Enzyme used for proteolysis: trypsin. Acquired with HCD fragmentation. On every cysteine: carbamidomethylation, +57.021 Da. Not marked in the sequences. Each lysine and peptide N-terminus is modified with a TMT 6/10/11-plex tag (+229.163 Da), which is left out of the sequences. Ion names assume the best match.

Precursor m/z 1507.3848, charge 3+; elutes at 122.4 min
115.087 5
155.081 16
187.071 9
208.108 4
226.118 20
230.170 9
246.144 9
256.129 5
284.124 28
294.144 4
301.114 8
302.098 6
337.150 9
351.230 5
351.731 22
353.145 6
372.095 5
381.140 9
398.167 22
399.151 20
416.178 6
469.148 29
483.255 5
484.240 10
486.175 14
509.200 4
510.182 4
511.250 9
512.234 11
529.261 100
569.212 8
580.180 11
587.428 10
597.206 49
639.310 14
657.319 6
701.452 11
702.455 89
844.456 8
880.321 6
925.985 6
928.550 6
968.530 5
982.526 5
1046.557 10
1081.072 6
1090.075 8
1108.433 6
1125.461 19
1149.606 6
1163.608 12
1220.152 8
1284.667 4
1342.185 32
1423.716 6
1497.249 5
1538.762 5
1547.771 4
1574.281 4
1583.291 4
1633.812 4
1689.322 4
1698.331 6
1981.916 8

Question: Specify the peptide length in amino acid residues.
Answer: A total of 33 residues.

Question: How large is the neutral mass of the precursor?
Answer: It comes to 4519.133 Da, via (m/z − 1.00728) × 3.

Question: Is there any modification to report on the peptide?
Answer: Yes, the peptide carries phosphorylation on Y27.

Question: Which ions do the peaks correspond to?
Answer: 246.144 (y2 +NL), 529.261 (y5 +PGE), 657.319 (y6 +Q), 1125.461 (y9 +PQY(ph)), 587.428 (b1 +K), 702.455 (b2 +D), 351.731 (b2^2), 928.550 (b4 +PE), 844.456 (b10^2), 925.985 (b11^2 +Y), 982.526 (b12^2 +L), 1046.557 (b13^2 +Q), 1090.075 (b14^2 +S), 1163.608 (b15^2 +F), 1220.152 (b16^2 +L), 1284.667 (b17^2 +E), 1342.185 (b18^2 +D), 1423.716 (b19^2 +Y), 1497.249 (b20^2 +F), 1547.771 (b21^2 +T), 1583.291 (b22^2 +A), 1633.812 (b23^2 +T), 1698.331 (b24^2 +E), 511.250 (y5-18), 512.234 (y5-17), 639.310 (y6-18), 1108.433 (y9-17), 1081.072 (b14-18^2), 1538.762 (b21-18^2), 1574.281 (b22-18^2), 1689.322 (b24-18^2), 155.081 (internal PG), 187.071 (internal GE), 226.118 (internal PQ), 284.124 (internal PGE), 301.114 (internal GEN), 372.095 (internal QY(ph)), 398.167 (internal PGEN), 469.148 (internal PQY(ph)), 597.206 (internal PQY(ph)Q), 230.170 (tag ion)

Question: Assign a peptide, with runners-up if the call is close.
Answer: {"KDPEERPTFEYLQSFLEDYFTATEPQY(ph)QPGENL": "99%"}

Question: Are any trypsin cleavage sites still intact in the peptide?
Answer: Yes, 1: after K1.

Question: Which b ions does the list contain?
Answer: b1, b2, b4, b10, b11, b12, b13, b14, b15, b16, b17, b18, b19, b20, b21, b22, b23 and b24.